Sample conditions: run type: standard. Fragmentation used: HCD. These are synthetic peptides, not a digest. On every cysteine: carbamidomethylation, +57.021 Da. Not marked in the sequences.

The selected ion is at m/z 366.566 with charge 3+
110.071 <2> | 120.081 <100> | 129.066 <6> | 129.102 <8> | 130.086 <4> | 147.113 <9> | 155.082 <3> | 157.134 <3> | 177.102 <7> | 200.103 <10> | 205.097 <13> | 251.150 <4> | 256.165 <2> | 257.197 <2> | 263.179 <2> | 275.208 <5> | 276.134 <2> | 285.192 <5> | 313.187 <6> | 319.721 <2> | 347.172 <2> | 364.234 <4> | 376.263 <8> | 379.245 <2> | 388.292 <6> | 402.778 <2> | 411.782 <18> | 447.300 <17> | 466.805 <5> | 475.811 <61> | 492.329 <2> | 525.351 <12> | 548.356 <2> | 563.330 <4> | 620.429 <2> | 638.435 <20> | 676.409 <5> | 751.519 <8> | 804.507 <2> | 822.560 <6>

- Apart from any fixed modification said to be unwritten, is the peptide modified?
  No modification to report.

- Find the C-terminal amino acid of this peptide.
  Lysine (K)

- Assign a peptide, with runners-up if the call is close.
  * FGAAILHIKK (prob. 0.99)

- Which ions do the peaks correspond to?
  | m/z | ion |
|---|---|
| 110.071 | imm. H |
| 120.081 | imm. F |
| 129.066 | internal GA |
| 129.102 | y1-H2O |
| 130.086 | y1-NH3 |
| 147.113 | y1 |
| 177.102 | a2 |
| 200.103 | internal GAA |
| 205.097 | b2 |
| 251.150 | internal LH |
| 256.165 | internal AAI |
| 257.197 | y2-H2O |
| 263.179 | y4++ |
| 275.208 | y2 |
| 276.134 | b3 |
| 313.187 | internal GAAI |
| 319.721 | y5++ |
| 347.172 | b4 |
| 364.234 | internal ILH |
| 376.263 | y6++ |
| 379.245 | internal HIK |
| 388.292 | y3 |
| 411.782 | y7++ |
| 447.300 | y8++ |
| 475.811 | y9++ |
| 492.329 | internal LHIK |
| 525.351 | y4 |
| 638.435 | y5 |
| 751.519 | y6 |
| 822.560 | y7 |